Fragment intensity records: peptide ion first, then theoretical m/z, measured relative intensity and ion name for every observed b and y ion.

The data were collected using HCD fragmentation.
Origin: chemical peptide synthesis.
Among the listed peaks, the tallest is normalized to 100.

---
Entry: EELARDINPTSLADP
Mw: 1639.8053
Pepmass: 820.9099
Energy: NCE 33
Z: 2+
peak_mz: [116.071, 231.098, 259.092, 302.135, 372.177, 471.238, 519.764, 570.288, 599.315, 613.804, 700.351, 714.342, 827.426, 941.469, 1139.569, 1198.606, 1226.601, 1339.685, 1382.727, 1410.722, 1525.749]
h: [51, 41, 8, 1, 3, 6, 4, 7, 4, 6, 5, 10, 16, 100, 14, 3, 14, 8, 10, 18, 22]
ion: ["y1", "y2", "b2", "y3", "b3", "b8^2+", "b9^2+", "b10^2+", "b5", "b11^2+", "y7", "b6", "b7", "b8", "b10", "y11", "b11", "b12", "y13", "b13", "b14"]

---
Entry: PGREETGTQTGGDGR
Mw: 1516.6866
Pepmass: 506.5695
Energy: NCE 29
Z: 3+
peak_mz: [155.081, 232.140, 281.633, 285.138, 335.661, 345.662, 364.172, 396.186, 404.189, 414.696, 461.210, 478.725, 529.249, 557.760, 562.258, 569.268, 643.784, 670.315, 690.317, 710.824, 727.337, 828.385, 956.443]
h: [2, 36, 11, 4, 6, 4, 10, 4, 16, 15, 88, 38, 12, 4, 100, 9, 5, 5, 20, 23, 29, 26, 15]
ion: ["b2", "y2", "y6^2+", "b5^2+", "b6^2+", "y7^2+", "b7^2+", "y8^2+", "y4", "b8^2+", "y5", "b9^2+", "b10^2+", "b11^2+", "y6", "b5", "b13^2+", "b6", "y7", "y14^2+", "b7", "b8", "b9"]

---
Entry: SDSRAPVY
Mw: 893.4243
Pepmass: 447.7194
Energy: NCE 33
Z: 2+
peak_mz: [182.081, 203.066, 259.122, 281.150, 307.648, 378.202, 446.199, 517.237, 614.289, 692.373, 713.358, 807.400]
h: [54, 3, 4, 1, 12, 3, 16, 100, 6, 11, 42, 2]
ion: ["y1", "b2", "b5^2+", "y2", "b6^2+", "y3", "b4", "b5", "b6", "y6", "b7", "y7"]

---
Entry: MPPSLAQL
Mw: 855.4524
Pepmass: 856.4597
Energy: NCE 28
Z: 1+
peak_mz: [229.101, 260.160, 326.153, 331.198, 413.185, 444.282, 526.269, 597.307, 628.366, 725.419]
h: [22, 5, 15, 3, 14, 2, 48, 75, 36, 100]
ion: ["b2", "y2", "b3", "y3", "b4", "y4", "b5", "b6", "y6", "y7"]